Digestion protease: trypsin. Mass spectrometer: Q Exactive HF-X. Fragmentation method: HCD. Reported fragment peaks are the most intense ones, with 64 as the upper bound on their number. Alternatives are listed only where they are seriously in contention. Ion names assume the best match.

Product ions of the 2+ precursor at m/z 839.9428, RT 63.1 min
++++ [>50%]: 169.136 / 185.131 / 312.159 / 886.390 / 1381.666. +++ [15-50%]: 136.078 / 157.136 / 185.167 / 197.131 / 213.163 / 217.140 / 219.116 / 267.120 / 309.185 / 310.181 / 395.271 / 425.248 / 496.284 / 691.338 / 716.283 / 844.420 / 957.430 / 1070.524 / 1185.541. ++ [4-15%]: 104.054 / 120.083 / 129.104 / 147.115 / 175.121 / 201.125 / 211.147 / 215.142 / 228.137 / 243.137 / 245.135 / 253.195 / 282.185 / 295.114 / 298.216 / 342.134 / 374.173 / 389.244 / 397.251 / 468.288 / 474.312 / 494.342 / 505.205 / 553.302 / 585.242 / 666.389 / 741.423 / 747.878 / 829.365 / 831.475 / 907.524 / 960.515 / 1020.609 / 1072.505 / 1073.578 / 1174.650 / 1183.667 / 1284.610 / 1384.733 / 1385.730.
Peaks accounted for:
mz,ion
147.12,y1
310.18,y2
585.24,y4
716.28,y5
829.37,y6
886.39,y7
957.43,y8
1070.52,y9
1185.54,y10
1284.61,y11
1381.67,y12
691.34,y12(2+)
747.88,y13(2+)
185.13,b2
298.22,b3
395.27,b4
494.34,b5
129.10,y1-H2O
157.14,a2
169.14,PV-CO internal
197.13,PV internal
211.15,IP internal
217.14,IM-CO internal
245.14,IM internal
312.16,PVD internal
425.25,IPVD internal
496.28,PVDLA internal
553.30,PVDLAG internal
104.05,immonium M
136.08,immonium Y
Possible peptides: {"AIIPVDLAGIMC(cam)DYK": "99%"}
Calculated monoisotopic mass: 1677.8470 Da
Mass error: +14.3 ppm
Share of listed intensity explained: 71%
Bonds covered: 12 of 14
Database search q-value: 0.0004
Protein: Capsular biosynthesis protein (CKN69_01935, A0A7Z8G6P2)
Residues: 122-136
Protein's organism: Carnobacterium divergens
Precursor neutral mass: 1677.871 Da
Residues the ladder does not order: A1-I2, C12-D13